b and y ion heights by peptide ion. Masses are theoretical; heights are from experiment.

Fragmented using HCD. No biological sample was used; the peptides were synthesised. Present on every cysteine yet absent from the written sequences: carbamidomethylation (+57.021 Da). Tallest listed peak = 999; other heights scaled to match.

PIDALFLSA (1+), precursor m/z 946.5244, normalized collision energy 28
177.087 = 20 <y2+>,
211.144 = 90 <b2+>,
290.171 = 30 <y3+>,
326.171 = 599 <b3+>,
397.208 = 999 <b4+>,
437.239 = 30 <y4+>,
510.292 = 779 <b5+>,
550.324 = 10 <y5+>,
657.361 = 929 <b6+>,
770.445 = 280 <b7+>,
857.477 = 110 <b8+>

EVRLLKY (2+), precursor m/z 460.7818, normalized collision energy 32
182.081 = 320 <y1+>,
229.118 = 320 <b2+>,
310.176 = 60 <y2+>,
346.726 = 90 <y5++>,
370.245 = 30 <b6++>,
423.260 = 20 <y3+>,
498.303 = 160 <b4+>,
611.388 = 70 <b5+>,
692.445 = 999 <y5+>,
739.482 = 370 <b6+>

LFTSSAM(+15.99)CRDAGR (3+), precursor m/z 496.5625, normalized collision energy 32
175.119 = 34 <y1+>,
261.160 = 146 <b2+>,
303.178 = 191 <y3+>,
362.207 = 22 <b3+>,
367.672 = 11 <y6++>,
418.204 = 22 <y4+>,
441.189 = 11 <y7++>,
476.708 = 34 <y8++>,
520.224 = 101 <y9++>,
563.740 = 270 <y10++>,
614.264 = 999 <y11++>,
687.798 = 236 <y12++>

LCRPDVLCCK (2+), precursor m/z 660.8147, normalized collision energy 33
147.113 = 350 <y1+>,
274.122 = 170 <b2+>,
307.143 = 999 <y2+>,
321.655 = 40 <b5++>,
371.189 = 100 <b6++>,
427.731 = 140 <b7++>,
430.223 = 320 <b3+>,
446.207 = 20 <y7++>,
467.174 = 709 <y3+>,
507.747 = 80 <b8++>,
524.257 = 50 <y8++>,
580.258 = 240 <y4+>,
587.762 = 20 <b9++>,
604.273 = 140 <y9++>,
642.303 = 979 <b5+>,
679.327 = 290 <y5+>,
741.371 = 689 <b6+>,
794.354 = 20 <y6+>,
854.455 = 949 <b7+>,
891.406 = 330 <y7+>,
1014.486 = 569 <b8+>,
1047.507 = 50 <y8+>,
1174.517 = 150 <b9+>,
1207.538 = 30 <y9+>

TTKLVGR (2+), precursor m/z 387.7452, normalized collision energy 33
175.119 = 390 <y1+>,
203.103 = 90 <b2+>,
232.140 = 130 <y2+>,
286.698 = 130 <y5++>,
331.209 = 430 <y3+>,
337.221 = 70 <y6++>,
444.293 = 999 <y4+>,
572.388 = 599 <y5+>,
673.436 = 70 <y6+>

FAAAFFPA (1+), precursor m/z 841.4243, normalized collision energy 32
187.108 = 999 <y2+>,
219.113 = 380 <b2+>,
290.150 = 969 <b3+>,
334.176 = 470 <y3+>,
361.187 = 909 <b4+>,
508.255 = 629 <b5+>,
655.324 = 70 <b6+>

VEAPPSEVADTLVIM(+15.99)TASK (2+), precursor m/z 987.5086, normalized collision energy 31
229.118 = 70 <b2+>,
234.145 = 30 <y2+>,
300.155 = 40 <b3+>,
305.182 = 20 <y3+>,
397.208 = 10 <b4+>,
406.230 = 30 <y4+>,
553.265 = 50 <y5+>,
581.293 = 50 <b6+>,
666.349 = 60 <y6+>,
710.336 = 30 <b7+>,
765.417 = 40 <y7+>,
789.408 = 30 <y15++>,
809.404 = 20 <b8+>,
837.935 = 999 <y16++>,
873.453 = 60 <y17++>,
878.502 = 20 <y8+>,
979.549 = 30 <y9+>,
1094.576 = 50 <y10+>,
1165.613 = 80 <y11+>,
1264.682 = 50 <y12+>,
1393.724 = 20 <y13+>,
1480.756 = 10 <y14+>,
1577.809 = 60 <y15+>